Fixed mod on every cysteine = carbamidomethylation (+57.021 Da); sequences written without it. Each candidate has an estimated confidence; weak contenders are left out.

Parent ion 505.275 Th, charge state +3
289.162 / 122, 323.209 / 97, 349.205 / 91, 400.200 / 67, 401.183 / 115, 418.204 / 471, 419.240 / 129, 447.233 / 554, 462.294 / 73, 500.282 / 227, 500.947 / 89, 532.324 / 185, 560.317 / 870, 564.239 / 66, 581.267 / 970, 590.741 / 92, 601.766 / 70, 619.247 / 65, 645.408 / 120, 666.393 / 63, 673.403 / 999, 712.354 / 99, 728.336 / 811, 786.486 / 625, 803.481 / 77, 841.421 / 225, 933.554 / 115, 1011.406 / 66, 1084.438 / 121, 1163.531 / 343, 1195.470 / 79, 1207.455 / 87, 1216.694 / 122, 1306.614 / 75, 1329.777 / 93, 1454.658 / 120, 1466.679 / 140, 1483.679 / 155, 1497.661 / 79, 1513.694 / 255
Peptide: [Glu->pyro-Glu]-EVVHLILFYENR (likely, 65%)
Annotation:
673.403  b6
581.267  y4
560.317  b5
728.336  y5
786.486  b7
447.233  b4
418.204  y3
841.421  y6
532.324  a5
419.240  a4
289.162  y2
645.408  a6
933.554  b8
564.239  y4-NH3

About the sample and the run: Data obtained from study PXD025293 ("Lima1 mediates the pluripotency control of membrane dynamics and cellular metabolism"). Sample source (organism): Mus musculus. The sample: treatment: proximity-dependent biotinylation of Lima1 interactors; extract: anti-biotin antibody enrichment of biotinylated peptides. Enzyme used for proteolysis: trypsin. Instrument | timsTOF Pro. Peaks come from MaxQuant's processed lists, in which most multiply charged fragments are given as 1+.